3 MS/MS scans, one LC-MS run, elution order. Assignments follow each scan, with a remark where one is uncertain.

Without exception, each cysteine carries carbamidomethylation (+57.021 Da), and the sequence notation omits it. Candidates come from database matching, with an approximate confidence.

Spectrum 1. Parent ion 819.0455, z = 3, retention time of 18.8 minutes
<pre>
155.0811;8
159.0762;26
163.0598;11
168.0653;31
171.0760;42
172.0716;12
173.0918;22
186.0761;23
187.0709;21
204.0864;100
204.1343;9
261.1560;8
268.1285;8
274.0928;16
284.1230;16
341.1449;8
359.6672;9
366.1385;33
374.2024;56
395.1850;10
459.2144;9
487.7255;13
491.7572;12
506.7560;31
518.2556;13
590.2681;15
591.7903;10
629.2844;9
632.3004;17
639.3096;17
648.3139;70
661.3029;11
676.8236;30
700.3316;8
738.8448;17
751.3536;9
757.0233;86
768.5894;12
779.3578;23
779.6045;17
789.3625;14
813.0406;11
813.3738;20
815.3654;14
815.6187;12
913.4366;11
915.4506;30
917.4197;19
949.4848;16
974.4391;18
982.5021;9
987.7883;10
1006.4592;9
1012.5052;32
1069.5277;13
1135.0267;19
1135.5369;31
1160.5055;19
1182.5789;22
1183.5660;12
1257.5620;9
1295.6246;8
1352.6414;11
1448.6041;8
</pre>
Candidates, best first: no confident match
Measured neutral mass: 2454.115 Da

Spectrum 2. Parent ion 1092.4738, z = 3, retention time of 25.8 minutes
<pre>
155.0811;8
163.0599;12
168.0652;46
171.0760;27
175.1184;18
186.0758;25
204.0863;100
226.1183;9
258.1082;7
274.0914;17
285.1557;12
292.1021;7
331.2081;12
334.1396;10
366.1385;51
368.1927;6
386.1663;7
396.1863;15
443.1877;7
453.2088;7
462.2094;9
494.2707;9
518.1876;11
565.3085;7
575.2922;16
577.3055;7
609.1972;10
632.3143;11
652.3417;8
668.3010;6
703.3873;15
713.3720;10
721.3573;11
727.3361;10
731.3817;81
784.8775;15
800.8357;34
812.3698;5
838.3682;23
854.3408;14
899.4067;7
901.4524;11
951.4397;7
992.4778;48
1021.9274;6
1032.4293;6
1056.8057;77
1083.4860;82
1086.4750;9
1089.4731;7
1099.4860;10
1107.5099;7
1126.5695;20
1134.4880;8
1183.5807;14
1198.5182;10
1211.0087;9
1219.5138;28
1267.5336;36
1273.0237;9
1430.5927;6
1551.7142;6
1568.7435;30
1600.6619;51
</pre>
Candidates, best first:
  GPP[Oxidation]GHLGVP[Oxidation]GPQGP[Oxidation]SGQP[Oxidation]GYCDP[Oxidation]SSCSAYGVR (confidence 65%)
  GP[Oxidation]PGHLGVP[Oxidation]GPQGP[Oxidation]SGQP[Oxidation]GYCDP[Oxidation]SSCSAYGVR (confidence 10%)
Measured neutral mass: 3274.400 Da
Peak annotations (first sequence):
y1 +R	175.12
y3 +GV	331.21
y4 +Y	494.27
y5 +A	565.31
y6 +S	652.34
y7 +C	812.37
y8 +S	899.41
y10 +P[Oxidation]S	1099.49
y15(2+)	854.34
y24(2+)	1273.02
b2 +GP	155.08
b5 +P[Oxidation]GH	462.21
b6 +L	575.29
b7 +G	632.31
b8 +V	731.38
b10 +P[Oxidation]G	901.45
b12 +PQ	1126.57
b13 +G	1183.58
b17	1568.74
b17(2+)	784.88
b20(2+) +P[Oxidation]GY	951.44
b8-18	713.37
b17-17	1551.71
a8	703.39
precursor-18(3+)	1086.48
int. GP[Oxidation]S	258.11
int. P[Oxidation]GY	334.14
int. QGP[Oxidation]S	386.17
int. P[Oxidation]GPQ	396.19
int. P[Oxidation]GPQG	453.21
int. P[Oxidation]GHLGV	577.31
int. P[Oxidation]GYCD	609.20

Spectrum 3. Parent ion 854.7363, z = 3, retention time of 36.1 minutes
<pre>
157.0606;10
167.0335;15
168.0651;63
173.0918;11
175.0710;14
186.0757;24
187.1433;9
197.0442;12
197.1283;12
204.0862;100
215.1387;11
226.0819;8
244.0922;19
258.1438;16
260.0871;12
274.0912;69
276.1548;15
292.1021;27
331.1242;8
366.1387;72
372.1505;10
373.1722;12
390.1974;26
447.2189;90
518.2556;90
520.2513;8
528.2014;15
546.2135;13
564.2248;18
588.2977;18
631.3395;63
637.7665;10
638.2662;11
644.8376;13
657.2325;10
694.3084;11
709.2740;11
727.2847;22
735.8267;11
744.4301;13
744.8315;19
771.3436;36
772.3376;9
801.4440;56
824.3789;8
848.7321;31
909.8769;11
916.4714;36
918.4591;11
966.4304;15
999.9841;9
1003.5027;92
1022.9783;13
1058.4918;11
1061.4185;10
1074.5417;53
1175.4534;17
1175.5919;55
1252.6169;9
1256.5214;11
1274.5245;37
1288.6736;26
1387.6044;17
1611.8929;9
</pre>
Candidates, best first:
  SSSSSGAYGGGYGGVLTASDGLLAGNEK (confidence 99%)
Monoisotopic mass: 2561.1882 Da
Explained intensity: 62%
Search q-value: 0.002
Measured neutral mass: 2561.187 Da
Peak annotations:
y2 +EK	276.15
y3 +N	390.20
y4 +G	447.22
y5 +A	518.26
y6 +L	631.34
y7 +L	744.43
y8 +G	801.44
y9 +D	916.47
y10 +S	1003.50
y11 +A	1074.54
y12 +T	1175.59
y12(2+)	588.30
y13 +L	1288.67
y13(2+)	644.84
y20(2+)	918.46
y21(2+) +Y	999.98
b2 +SS	175.07
b7	564.22
b8 +Y	727.28
b12	1061.42
b14 +GG	1175.45
b15 +V	1274.52
b16 +L	1387.60
y2-18	258.14
y3-17	373.17
b2-18	157.06
b3-18	244.09
b4-18	331.12
b7-18	546.21
b8-18	709.27
b15-18	1256.52
precursor-18(3+)	848.73
int. TA	173.09
int. LT-28	187.14
int. LT-18	197.13
int. LT	215.14
int. SDG	260.09
int. AGNE	372.15

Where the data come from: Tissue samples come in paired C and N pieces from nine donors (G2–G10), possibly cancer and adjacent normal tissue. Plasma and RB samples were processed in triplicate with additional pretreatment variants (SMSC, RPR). enzyme=trypsin. MS/MS fragmentation: HCD.